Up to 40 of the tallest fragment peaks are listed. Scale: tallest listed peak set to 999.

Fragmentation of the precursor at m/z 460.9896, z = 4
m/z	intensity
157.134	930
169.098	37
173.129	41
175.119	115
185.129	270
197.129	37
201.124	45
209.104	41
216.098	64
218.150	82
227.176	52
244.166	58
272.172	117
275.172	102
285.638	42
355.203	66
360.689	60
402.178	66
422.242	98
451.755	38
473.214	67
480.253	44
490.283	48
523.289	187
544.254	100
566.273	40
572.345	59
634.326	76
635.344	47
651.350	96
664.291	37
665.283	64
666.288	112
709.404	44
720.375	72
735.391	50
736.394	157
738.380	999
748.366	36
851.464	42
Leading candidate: TYHAAPAAVSYHSAPVAK (good)
Calculated monoisotopic mass: 1839.9268 Da
Error: +1.4 ppm
Matched intensity: 12%
Backbone bonds with an ion: 7 of 17
Observed mass: 1839.929 Da
Termini: one end was not made by the enzyme
Peaks accounted for: y2-17 = 201.124, y2 = 218.150, y7^2+ = 355.203, b3 = 402.178, b4 = 473.214, y9^2+ = 480.253, b5 = 544.254, y6 = 572.345, y7 = 709.404

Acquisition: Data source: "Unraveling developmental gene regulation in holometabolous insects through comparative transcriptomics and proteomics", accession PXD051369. The sample was sourced from Bombyx mori. Sample details: material: whole animal; time: pupa, day 3 post-pupation; stage: pupa. The protein sample was treated with trypsin for digestion. Instrument: Orbitrap Exploris 480; fragmentation: HCD.